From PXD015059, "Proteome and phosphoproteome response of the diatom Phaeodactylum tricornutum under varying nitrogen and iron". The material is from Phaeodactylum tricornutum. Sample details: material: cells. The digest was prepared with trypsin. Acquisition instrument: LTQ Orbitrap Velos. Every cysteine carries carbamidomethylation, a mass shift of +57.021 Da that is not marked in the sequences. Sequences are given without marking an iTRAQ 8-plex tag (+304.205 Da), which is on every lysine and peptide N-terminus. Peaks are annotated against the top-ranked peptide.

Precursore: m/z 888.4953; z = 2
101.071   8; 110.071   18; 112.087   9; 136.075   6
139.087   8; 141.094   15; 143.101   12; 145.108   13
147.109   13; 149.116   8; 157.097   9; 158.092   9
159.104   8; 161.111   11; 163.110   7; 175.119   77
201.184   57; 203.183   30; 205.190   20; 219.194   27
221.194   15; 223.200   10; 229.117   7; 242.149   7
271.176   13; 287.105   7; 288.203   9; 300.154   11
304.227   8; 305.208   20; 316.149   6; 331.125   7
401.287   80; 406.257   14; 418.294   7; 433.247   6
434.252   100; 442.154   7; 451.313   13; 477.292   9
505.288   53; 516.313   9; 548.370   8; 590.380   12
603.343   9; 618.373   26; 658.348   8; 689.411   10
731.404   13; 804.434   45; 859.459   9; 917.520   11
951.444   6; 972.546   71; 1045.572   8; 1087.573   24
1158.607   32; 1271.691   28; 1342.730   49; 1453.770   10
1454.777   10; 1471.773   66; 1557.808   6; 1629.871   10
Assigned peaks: 175.119 (y1), 288.203 (y2), 401.287 (y3), 516.313 (y4), 603.343 (y5), 731.404 (y6), 859.459 (y7), 972.546 (y8), 1087.573 (y9), 1158.607 (y10), 1271.691 (y11), 1342.730 (y12), 434.252 (b1), 505.288 (b2), 618.373 (b3), 689.411 (b4), 804.434 (b5), 917.520 (b6), 1045.572 (b7), 158.092 (y1-NH3), 271.176 (y2-NH3), 1471.773 (b11-NH3), 406.257 (a1), 477.292 (a2), 590.380 (a3), 229.117 (int(DL)), 242.149 (int(LQ)), 300.154 (int(LAD)), 316.149 (int(SDL)), 331.125 (int(QSD)), 101.071 (imm Q), 112.087 (imm R-NH3)
Best hit: EALADLQQSDLLR
Confidence in the match: confident, 99%
Not ruled out: none in contention
Monoisotopic mass: 1774.9732 Da
Share of listed intensity explained: 67%
Bond coverage: 12 of 12
Protein: Uncharacterized protein (PHATR_46675, B5Y3F0)
Protein positions: 176-188
Protein's organism: Phaeodactylum tricornutum
Observed mass: 1774.976 Da
Order not shown by the fragments: none